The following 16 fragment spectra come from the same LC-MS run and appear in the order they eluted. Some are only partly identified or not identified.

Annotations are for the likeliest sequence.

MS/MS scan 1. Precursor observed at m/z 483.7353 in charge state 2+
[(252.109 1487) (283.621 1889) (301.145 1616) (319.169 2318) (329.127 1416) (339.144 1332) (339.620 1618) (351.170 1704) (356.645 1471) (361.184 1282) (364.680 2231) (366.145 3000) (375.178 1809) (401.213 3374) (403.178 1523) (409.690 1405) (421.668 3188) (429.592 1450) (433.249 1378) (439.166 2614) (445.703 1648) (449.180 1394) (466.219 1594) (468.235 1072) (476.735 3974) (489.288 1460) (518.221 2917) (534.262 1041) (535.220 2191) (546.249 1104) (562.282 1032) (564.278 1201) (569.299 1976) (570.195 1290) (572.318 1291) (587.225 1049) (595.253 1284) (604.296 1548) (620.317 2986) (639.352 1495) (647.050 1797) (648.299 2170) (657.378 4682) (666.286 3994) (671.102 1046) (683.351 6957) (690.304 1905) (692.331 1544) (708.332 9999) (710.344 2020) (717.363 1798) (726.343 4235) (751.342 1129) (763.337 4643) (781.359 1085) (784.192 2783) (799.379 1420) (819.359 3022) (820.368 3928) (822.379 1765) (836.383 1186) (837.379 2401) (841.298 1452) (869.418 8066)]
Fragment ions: y5 569.30; y6 683.35; y8 869.42; b5 535.22; b6 648.30; b7 763.34; b8 820.37; y3-H2O 301.15; y7-NH3 781.36; a6 620.32
Possible sequences: {"PADNHLDGK": 0.99}

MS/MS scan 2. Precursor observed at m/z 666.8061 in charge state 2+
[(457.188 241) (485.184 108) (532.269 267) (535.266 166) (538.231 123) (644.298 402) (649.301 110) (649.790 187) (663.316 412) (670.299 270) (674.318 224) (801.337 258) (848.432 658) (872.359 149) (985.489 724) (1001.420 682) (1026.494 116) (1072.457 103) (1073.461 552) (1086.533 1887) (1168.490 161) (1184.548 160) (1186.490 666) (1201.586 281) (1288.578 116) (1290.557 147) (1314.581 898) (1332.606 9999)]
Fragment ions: y5 532.27; y6 663.32; y7 848.43; y8 985.49; y9 1086.53; y10 1201.59; b4 485.18; b5 670.30; b6 801.34; b7 872.36; b8 1001.42; b9 1072.46; b10 1186.49; y9-NH3^2 535.27; y10-NH3 1184.55; b10-H2O 1168.49; a4 457.19; precursor 1332.61
Possible sequences: {"MDTHK[Carbamidomethyl]MAEANK": 0.75, "other": 0.25}

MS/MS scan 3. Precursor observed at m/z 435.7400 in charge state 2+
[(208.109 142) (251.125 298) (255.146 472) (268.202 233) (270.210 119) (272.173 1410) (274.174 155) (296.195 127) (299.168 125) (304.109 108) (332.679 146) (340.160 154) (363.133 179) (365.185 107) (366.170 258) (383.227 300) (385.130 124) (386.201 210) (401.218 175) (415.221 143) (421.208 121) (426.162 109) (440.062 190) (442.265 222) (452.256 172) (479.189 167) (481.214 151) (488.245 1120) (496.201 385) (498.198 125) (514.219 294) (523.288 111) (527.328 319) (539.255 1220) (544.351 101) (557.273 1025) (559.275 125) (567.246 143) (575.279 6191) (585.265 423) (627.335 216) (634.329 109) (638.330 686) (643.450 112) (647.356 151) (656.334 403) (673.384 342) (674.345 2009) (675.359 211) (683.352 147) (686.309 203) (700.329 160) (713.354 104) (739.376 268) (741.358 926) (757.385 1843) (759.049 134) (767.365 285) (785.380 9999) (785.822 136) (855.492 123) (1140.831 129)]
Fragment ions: y2 272.17; y3 401.22; y4 488.25; y5 575.28; y6 674.35; y7 757.39; b3 296.20; b4 383.23; y2-NH3 255.15; y5-H2O 557.27; y6-H2O 656.33; y7-H2O 739.38; b5-H2O 452.26; a3 268.20
Possible sequences: {"LT[Dehydrated]VSSEPR": 0.90}

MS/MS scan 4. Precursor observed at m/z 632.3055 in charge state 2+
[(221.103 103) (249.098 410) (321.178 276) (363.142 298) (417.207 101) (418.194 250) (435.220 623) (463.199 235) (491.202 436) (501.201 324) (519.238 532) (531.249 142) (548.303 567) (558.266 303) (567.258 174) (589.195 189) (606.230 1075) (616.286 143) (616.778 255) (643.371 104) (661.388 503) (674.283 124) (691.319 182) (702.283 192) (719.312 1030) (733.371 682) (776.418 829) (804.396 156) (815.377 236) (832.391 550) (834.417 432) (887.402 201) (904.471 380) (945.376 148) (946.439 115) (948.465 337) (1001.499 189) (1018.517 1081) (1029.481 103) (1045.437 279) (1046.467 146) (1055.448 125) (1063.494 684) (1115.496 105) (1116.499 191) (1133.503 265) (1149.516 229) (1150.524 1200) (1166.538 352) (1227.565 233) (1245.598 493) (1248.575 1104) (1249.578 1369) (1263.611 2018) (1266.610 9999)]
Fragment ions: y4 519.24; y6 733.37; y7 834.42; y8 948.47; y9 1063.49; y10 1150.52; b5 531.25; y9-NH3 1046.47; y10-NH3 1133.50; y10-NH3^2 567.26; precursor 1263.61
Possible sequences: {"ISDNTTLDQEK": 0.90}

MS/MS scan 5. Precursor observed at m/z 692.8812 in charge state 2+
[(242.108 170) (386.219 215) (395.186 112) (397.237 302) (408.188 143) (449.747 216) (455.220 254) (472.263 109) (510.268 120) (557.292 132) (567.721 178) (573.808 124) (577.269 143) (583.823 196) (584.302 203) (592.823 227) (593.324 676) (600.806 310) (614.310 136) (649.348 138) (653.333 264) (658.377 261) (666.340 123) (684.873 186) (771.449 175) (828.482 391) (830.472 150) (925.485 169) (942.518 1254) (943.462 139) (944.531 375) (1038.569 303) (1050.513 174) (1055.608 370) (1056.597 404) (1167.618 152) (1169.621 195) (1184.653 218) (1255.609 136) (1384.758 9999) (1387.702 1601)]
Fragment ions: y7 771.45; y8 828.48; y9 942.52; y10 1055.61; y11 1184.65; y11^2 592.82; b5 557.29; b6 614.31; y9-NH3 925.49; y10-NH3 1038.57; y11-NH3 1167.62; y11-H2O^2 583.82; y11-NH3^2 584.30; b7-H2O 653.33; precursor 1384.76
Possible sequences: {"SIELNGGVNKPTR": 0.90}

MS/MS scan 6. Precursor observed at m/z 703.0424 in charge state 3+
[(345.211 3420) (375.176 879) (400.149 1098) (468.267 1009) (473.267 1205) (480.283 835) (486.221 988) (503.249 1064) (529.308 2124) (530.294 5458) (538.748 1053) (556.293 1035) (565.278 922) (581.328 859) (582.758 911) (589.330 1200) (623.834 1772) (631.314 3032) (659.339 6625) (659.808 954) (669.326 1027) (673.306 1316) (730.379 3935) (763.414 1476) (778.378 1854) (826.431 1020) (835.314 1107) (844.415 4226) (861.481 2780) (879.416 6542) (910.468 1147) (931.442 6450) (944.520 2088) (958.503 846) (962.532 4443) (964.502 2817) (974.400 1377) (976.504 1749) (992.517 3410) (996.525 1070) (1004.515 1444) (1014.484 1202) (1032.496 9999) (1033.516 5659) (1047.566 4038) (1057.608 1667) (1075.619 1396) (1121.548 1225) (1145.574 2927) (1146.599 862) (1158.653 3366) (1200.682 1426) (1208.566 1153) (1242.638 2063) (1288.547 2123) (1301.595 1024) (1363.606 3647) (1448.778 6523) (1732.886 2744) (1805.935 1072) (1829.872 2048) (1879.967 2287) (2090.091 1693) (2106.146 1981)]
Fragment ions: y3 345.21; y4 473.27; y5 530.29; y6 659.34; y7 730.38; y8 844.42; y9 931.44; y10 1032.50; y11 1145.57; y16 1732.89; y17 1879.97; y19^2 1004.52; b8 861.48; b9 962.53; b10 1075.62; b14 1448.78; y10-H2O 1014.48; b9-H2O 944.52; b10-H2O 1057.61; b10-H2O^2 529.31; b11-H2O 1158.65; b12-NH3^2 623.83
Possible sequences: {"VGAFTK[Carbamidomethyl]TVTITSNAEGQPTK": 0.65, "other": 0.35}

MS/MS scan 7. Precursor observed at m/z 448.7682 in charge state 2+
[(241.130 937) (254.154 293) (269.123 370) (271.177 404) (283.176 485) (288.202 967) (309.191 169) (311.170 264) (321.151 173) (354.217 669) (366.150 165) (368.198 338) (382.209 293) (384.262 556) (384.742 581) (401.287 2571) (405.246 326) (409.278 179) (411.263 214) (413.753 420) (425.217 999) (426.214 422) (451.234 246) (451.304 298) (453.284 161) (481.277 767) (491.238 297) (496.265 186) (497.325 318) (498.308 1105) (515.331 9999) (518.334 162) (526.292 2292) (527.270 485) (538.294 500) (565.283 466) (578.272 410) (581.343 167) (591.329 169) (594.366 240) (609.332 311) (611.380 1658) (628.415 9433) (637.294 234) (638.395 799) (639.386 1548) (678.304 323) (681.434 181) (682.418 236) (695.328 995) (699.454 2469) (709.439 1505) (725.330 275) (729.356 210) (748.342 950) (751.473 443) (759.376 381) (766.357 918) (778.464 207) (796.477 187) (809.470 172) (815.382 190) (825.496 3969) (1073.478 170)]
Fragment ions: y2 288.20; y3 401.29; y4 515.33; y5 628.42; y6 699.45; y7^2 384.74; y8 825.50; b4 269.12; b5 382.21; b7 609.33; y2-NH3 271.18; y3-NH3 384.26; y4-NH3 498.31; y5-NH3 611.38; y6-NH3 682.42; b7-H2O 591.33; a4 241.13; a5 354.22; a7 581.34; int. GS[Dehydrated]AL 311.17
Possible sequences: {"AGS[Dehydrated]ALNLLR": 0.90}

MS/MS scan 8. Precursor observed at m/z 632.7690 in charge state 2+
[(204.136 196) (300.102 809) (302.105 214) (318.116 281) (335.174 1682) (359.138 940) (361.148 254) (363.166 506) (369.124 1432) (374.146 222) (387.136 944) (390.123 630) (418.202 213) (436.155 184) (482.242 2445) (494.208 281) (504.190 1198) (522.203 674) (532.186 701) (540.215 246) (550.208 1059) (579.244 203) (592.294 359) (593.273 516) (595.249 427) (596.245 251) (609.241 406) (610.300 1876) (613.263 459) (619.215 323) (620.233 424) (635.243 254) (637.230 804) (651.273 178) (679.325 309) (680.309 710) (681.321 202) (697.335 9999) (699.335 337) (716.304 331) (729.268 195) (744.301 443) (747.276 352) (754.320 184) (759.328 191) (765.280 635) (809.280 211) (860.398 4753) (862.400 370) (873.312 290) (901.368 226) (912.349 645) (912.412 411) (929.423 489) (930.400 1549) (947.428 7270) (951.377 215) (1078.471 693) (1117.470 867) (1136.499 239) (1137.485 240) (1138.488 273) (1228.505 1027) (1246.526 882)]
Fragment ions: y2 204.14; y3 335.17; y4 482.24; y5 610.30; y6 697.34; y7 860.40; y8 947.43; y9 1078.47; b3 318.12; y5-NH3 593.27; y6-H2O 679.33; y6-NH3 680.31; y8-H2O 929.42; y8-NH3 930.40; y10-H2O 1117.47; b3-H2O 300.10; b4-H2O 387.14; b6-H2O 637.23; b7-H2O 765.28; b8-H2O 912.35; int. SQF 363.17; int. SQFM 494.21
Possible sequences: {"EGMSYSQFMGK": 0.99}

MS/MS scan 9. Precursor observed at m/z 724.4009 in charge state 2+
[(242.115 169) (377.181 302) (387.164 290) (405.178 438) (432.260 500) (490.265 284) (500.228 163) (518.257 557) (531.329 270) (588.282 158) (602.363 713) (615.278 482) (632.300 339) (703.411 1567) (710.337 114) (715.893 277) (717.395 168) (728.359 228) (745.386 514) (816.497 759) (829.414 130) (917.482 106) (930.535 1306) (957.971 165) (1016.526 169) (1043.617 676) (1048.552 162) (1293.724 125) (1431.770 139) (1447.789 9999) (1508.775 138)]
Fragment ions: y4 432.26; y5 531.33; y6 602.36; y7 703.41; y8 816.50; y9 930.54; y10 1043.62; y12 1293.72; b3 242.12; b4 405.18; b5 518.26; b6 632.30; b7 745.39; b9 917.48; b10 1016.53; b4-H2O 387.16; b6-NH3 615.28; b7-NH3 728.36; b8-NH3 829.41; a4 377.18; a5 490.27; a7 717.40; precursor-NH3^2 715.89; precursor 1447.79
Possible sequences: {"PGSYLNLTAVGVTR": 0.99}

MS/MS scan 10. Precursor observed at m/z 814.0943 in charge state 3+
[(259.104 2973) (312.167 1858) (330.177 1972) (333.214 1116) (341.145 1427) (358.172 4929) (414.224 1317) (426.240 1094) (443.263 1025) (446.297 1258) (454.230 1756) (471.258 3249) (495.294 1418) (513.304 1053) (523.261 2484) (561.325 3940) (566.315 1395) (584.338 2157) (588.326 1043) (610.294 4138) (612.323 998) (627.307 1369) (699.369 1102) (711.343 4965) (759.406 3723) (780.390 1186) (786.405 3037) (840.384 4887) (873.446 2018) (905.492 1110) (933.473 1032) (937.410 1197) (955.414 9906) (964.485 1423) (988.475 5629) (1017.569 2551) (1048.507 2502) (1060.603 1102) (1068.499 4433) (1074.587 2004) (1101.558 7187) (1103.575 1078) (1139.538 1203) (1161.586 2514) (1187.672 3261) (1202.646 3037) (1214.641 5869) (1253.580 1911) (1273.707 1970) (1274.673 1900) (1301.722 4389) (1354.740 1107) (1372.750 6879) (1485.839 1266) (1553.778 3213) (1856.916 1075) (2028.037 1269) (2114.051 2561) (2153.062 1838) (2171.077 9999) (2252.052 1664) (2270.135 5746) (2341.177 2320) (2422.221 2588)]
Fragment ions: y4 523.26; y5 610.29; y6 711.34; y7 840.38; y8 955.41; y9 1068.50; y10 1139.54; y11 1253.58; y16 1856.92; y17^2 964.49; y19 2114.05; y20 2171.08; y21 2270.14; y22 2341.18; b6 513.30; b7 584.34; b10 1017.57; b11 1074.59; b12 1187.67; b13 1301.72; b14 1372.75; b15 1485.84; y8-H2O 937.41; y20-H2O 2153.06; b6-H2O 495.29; b14-H2O 1354.74; int. SVAK[Carbamidomethyl] 443.26
Possible sequences: {"VAVGSVAK[Carbamidomethyl]TFGINALDETSGYQR": 0.70, "other": 0.30}

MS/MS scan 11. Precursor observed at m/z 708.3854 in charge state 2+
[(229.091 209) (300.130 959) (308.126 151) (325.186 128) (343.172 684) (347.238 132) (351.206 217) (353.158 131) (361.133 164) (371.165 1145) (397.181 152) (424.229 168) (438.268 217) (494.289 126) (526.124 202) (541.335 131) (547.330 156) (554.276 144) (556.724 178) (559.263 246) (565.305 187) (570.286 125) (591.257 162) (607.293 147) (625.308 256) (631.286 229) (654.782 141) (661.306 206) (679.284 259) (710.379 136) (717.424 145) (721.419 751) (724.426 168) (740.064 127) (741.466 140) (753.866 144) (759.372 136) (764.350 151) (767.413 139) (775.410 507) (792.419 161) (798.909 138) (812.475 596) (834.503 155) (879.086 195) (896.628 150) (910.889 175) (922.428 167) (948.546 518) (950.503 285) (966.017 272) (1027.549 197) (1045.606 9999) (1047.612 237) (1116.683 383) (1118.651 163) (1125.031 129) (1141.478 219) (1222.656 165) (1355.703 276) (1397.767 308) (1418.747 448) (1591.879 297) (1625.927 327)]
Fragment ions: y4 494.29; y6 721.42; y7 834.50; y9 948.55; y10 1045.61; b3 300.13; b4 371.17; b4-H2O 353.16; a4 343.17; int. NN 229.09; int. PGGI 325.19; int. NNAP 397.18; int. PGGII 438.27
Possible sequences: {"ANNAPGGIINFISK": 0.90}

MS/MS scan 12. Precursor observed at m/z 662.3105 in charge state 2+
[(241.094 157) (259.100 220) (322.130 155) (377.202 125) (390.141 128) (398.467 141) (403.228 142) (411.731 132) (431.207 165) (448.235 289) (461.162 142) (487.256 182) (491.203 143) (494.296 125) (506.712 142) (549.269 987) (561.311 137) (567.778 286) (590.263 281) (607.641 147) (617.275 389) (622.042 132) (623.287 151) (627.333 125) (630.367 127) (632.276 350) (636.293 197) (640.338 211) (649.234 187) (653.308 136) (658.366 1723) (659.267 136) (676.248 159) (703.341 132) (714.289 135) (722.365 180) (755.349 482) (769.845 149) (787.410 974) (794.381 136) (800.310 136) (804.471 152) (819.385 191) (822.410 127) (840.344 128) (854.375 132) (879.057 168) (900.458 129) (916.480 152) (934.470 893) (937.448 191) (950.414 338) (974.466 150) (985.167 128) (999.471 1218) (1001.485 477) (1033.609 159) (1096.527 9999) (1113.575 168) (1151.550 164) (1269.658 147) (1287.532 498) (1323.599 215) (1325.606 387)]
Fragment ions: y3 448.24; y4 561.31; y5 658.37; y6 787.41; y7 934.47; b3 259.10; b4 390.14; y3-NH3 431.21; y7-H2O 916.48; y9-H2O^2 567.78; b3-H2O 241.09; b6-NH3 649.23; precursor-H2O^2 653.31; precursor 1323.60; int. FEPL 487.26
Possible sequences: {"GNSMFEPLWSR": 0.99}

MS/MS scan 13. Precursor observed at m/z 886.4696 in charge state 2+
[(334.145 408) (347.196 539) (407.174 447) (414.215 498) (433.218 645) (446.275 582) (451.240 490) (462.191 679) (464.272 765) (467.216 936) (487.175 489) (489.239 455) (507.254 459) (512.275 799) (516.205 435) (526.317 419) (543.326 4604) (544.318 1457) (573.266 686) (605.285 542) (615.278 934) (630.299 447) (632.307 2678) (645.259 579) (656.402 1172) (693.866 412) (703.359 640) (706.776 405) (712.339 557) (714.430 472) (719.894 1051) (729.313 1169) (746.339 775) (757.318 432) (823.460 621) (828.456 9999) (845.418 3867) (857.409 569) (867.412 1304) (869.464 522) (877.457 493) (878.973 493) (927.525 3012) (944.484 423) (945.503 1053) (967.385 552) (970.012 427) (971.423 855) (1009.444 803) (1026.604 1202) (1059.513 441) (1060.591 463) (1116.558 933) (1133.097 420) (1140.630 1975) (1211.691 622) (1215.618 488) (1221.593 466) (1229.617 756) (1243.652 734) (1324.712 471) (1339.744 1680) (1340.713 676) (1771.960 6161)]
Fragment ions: y4 446.28; y5 543.33; y6 656.40; y8 828.46; y9 927.53; y9^2 464.27; y10 1026.60; y11 1140.63; y12 1211.69; y13 1339.74; y14^2 719.89; b3 334.15; b6 632.31; b7 746.34; b8 845.42; b9 944.48; b10 1059.51; b12 1229.62; b6-NH3 615.28; b7-NH3 729.31; precursor-H2O^2 877.46
Possible sequences: {"GFEVQANVVN[Deamidated]GLPGLTR": 0.98}

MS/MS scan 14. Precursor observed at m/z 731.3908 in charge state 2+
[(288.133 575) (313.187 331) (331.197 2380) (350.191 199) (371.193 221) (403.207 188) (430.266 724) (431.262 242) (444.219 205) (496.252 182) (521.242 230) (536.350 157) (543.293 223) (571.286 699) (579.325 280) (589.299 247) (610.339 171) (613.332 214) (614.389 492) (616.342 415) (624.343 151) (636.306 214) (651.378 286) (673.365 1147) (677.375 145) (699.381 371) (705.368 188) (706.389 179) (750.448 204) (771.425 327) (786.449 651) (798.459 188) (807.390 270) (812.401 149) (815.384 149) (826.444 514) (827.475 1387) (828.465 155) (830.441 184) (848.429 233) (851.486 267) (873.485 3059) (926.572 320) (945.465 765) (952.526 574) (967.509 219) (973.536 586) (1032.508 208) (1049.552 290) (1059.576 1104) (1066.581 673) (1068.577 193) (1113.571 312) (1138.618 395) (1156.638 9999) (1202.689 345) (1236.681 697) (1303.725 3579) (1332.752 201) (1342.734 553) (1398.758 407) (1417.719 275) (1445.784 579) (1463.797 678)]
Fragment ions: y3 331.20; y4 430.27; y5 616.34; y6 673.37; y7 786.45; y8 873.49; y10 1059.58; y11 1156.64; y12 1303.73; b6 589.30; b10 1032.51; y3-H2O 313.19; y11-H2O 1138.62; b3-H2O 288.13; b6-H2O 571.29; b11-H2O 1113.57; int. PSVS 371.19
Possible sequences: {"GTFPSVSLGWVPSK": 0.99}

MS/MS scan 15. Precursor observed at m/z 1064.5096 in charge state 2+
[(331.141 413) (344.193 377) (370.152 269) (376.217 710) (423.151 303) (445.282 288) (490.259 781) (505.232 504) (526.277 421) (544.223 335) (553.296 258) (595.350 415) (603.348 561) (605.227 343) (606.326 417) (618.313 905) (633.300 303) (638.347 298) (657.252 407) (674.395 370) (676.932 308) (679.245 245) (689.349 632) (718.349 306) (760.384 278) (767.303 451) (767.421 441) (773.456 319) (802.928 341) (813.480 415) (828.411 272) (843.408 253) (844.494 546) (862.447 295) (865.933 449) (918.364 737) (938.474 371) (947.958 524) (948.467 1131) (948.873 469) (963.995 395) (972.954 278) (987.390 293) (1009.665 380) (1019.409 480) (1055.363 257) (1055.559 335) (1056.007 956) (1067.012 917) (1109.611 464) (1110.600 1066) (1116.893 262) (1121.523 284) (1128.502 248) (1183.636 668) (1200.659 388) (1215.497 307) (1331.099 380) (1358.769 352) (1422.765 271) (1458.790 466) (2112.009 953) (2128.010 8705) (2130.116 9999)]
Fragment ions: y4 376.22; y5 490.26; y6 603.35; y10 1109.61; y16^2 865.93; b6 657.25; b8 918.36; b9 1019.41; y15-H2O^2 828.41; precursor-NH3^2 1056.01; precursor 2128.01
Possible sequences: {"AYYGSDNFTPVFYLNGATK": 0.85, "other": 0.15}

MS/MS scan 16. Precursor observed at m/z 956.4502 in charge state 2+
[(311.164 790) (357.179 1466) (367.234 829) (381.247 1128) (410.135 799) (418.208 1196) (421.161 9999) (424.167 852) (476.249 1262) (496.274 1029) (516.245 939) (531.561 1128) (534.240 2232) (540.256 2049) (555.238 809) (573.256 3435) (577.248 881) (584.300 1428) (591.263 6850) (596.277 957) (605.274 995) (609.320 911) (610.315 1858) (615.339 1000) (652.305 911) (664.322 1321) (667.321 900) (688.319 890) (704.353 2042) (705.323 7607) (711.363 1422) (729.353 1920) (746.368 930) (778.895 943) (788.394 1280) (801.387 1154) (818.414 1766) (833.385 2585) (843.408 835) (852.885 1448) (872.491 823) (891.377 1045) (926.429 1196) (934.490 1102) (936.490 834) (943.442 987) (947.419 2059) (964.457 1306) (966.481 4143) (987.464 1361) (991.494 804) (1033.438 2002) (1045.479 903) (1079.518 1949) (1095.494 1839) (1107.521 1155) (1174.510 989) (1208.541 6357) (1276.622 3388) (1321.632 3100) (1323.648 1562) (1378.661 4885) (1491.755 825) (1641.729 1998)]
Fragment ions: y4 421.16; y5 534.24; y6 591.26; y7 704.35; y8 833.39; y9 947.42; b7 705.32; b8 818.41; b10 1079.52; b11 1208.54; b12 1321.63; b13 1378.66; b14 1491.76; b6-H2O 573.26; b8-NH3 801.39; int. NEI 357.18
Possible sequences: {"FAVDASNLFNEIGLTEGD": 0.90}

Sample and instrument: Organism(s): Flavobacterium johnsoniae. Enzyme: trypsin. Note that the instrument was timsTOF Pro.